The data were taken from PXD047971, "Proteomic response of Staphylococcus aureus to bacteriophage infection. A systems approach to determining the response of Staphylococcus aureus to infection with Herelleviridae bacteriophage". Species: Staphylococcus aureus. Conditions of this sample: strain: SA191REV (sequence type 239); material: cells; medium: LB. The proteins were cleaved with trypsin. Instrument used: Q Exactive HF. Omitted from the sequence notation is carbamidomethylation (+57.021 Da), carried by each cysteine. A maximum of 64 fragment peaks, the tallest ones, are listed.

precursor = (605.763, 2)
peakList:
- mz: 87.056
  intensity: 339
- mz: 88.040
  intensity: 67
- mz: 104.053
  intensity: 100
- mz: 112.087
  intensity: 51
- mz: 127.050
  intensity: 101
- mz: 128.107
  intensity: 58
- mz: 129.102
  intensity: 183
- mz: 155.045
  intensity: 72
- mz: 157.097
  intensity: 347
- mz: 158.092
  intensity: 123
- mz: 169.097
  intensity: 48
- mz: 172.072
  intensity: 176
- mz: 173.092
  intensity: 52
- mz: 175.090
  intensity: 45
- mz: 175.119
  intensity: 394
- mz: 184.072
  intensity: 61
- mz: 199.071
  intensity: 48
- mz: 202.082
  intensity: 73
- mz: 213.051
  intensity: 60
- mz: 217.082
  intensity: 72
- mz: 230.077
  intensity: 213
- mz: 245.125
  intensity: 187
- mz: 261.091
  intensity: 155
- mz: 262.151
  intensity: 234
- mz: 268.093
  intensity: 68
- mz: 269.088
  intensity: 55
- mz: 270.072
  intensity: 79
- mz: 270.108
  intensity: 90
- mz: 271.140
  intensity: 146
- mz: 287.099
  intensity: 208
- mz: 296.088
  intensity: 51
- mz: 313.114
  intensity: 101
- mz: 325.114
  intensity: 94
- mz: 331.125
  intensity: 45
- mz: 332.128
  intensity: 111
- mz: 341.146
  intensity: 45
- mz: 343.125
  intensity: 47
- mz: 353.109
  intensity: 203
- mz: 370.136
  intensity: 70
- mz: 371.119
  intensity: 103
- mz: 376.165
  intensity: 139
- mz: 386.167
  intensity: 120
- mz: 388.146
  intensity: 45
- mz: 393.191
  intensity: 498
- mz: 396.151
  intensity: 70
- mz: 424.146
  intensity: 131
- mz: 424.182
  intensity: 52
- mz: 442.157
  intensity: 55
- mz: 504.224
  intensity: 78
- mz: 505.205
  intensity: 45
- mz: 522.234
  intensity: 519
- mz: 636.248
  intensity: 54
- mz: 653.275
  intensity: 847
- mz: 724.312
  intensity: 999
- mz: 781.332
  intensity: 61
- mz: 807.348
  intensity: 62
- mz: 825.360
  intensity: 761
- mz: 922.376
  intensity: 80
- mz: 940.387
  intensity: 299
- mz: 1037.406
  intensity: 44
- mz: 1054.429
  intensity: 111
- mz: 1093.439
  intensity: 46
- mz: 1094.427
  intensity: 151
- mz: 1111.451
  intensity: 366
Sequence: VGNDTAMEMSR (prob. 99%)
Calculated monoisotopic mass: 1209.5118 Da | Share of listed intensity explained: 84% | Backbone bonds with an ion: 10 of 10 | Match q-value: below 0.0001 | Taxon: Staphylococcus aureus | Precursor neutral mass: 1209.511 Da | Residues the ladder does not order: none
Peak identities: 175.119 = y1, 262.151 = y2, 393.191 = y3, 522.234 = y4, 653.275 = y5, 724.312 = y6, 825.360 = y7, 940.387 = y8, 1054.429 = y9, 1111.451 = y10, 157.097 = b2, 271.140 = b3, 386.167 = b4, 158.092 = y1-NH3, 245.125 = y2-NH3, 376.165 = y3-NH3, 504.224 = y4-H2O, 505.205 = y4-NH3, 636.248 = y5-NH3, 807.348 = y7-H2O, 922.376 = y8-H2O, 1037.406 = y9-NH3, 1093.439 = y10-H2O, 1094.427 = y10-NH3, 129.102 = a2, 172.072 = GN internal, 173.092 = TA internal, 199.071 = DT-H2O internal, 202.082 = ND-CO internal, 217.082 = DT internal, 230.077 = ND internal, 261.091 = ME internal, 287.099 = GND internal, 313.114 = NDT-H2O internal, 331.125 = NDT internal, 332.128 = AME internal, 388.146 = GNDT internal, 87.056 = imm. N, 88.040 = imm. D, 104.053 = imm. M, 112.087 = imm. R-NH3